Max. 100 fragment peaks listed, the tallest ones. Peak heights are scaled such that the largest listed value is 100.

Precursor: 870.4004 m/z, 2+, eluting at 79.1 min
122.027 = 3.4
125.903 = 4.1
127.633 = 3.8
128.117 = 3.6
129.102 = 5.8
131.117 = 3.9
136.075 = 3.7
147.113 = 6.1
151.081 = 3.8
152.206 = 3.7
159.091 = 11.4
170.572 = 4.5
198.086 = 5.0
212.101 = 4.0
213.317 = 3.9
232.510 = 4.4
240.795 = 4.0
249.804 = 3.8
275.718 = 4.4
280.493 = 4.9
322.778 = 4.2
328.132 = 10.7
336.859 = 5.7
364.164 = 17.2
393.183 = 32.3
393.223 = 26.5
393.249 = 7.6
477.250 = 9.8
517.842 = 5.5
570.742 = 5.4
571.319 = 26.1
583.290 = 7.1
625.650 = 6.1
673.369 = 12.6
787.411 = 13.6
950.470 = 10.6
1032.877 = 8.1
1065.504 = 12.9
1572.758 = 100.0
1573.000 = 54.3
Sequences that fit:
1. C(+57.02)IAGSWDYNPVIGC(+57.02)K [0.90]
Mods: carbamidomethylation on C1 and carbamidomethylation on C14
Formula: C76H114N20O23S2
Bonds covered: 7 of 14
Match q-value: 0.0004
From protein: Laminin subunit alpha-1 (A0A5K4FDV5)
Residues: 1279-1293
Ion assignments: y3 = 364.164, y7 = 787.411, y9 = 1065.504, y6 = 673.369, Imm-W = 159.091, y8 = 950.470, y4 = 477.250, y1 = 147.113, y1-18 = 129.102, Imm-Y = 136.075

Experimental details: The sample was taken from Schistosoma mansoni. Conditions of this sample: material: esophageal fragment of adult worm; time: adult, 45 days after mouse infection. Peptides were generated by digestion with trypsin. Analysis was carried out on Q Exactive HF.